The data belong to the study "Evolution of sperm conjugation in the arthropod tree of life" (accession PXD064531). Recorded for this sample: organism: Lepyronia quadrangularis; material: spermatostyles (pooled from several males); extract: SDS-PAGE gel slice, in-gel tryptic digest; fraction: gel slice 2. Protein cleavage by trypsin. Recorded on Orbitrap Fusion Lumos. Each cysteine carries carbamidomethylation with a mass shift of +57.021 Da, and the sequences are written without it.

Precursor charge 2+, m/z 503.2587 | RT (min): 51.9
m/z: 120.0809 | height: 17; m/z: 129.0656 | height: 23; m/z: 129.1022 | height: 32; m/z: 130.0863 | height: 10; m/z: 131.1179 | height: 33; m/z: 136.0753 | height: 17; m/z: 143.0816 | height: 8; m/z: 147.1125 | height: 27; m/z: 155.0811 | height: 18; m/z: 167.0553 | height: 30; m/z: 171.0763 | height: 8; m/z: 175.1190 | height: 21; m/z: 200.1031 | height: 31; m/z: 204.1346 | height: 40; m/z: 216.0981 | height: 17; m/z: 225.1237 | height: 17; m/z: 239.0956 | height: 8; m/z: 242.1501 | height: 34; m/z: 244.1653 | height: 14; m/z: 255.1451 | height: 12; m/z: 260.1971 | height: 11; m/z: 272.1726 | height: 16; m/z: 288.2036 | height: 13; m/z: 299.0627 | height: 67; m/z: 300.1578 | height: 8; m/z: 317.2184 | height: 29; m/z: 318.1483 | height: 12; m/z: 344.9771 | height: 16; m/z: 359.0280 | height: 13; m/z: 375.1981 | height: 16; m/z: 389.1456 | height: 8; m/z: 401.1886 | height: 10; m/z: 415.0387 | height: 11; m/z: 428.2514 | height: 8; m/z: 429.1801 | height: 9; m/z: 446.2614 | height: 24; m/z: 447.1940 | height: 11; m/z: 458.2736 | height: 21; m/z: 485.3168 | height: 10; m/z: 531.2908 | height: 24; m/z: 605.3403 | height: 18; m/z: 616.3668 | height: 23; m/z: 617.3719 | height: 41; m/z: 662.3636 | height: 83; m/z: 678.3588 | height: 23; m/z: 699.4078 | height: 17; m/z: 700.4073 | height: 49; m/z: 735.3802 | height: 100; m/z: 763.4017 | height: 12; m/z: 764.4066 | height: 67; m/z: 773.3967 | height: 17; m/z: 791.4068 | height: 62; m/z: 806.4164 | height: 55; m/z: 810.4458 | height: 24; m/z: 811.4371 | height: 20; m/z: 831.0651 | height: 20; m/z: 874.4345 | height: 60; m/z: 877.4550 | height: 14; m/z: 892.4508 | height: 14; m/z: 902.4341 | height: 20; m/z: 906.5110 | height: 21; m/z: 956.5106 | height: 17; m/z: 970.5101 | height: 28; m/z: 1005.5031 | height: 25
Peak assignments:
ion	m/z
y1	175.1190
y2	288.2036
y4	531.2908
y5	678.3588
y6	735.3802
y7	806.4164
y8	877.4550
b2	129.0656
b3	200.1031
immonium F	120.0809
Interpretation: AGAAGFNELR (0.99)
Modified residues: none | Elemental formula: C43H68N14O14 | Share of listed intensity explained: 20% | Bond coverage: 7 of 9 | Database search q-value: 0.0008 | Source protein: Iron-sulfur clusters transporter ABCB7, mitochondrial (g.32166, A0A1B6EIM7) | Residues: 205-214 | Precursor neutral mass: 1004.503 Da | Order not shown by the fragments: A1-G2, N7-E8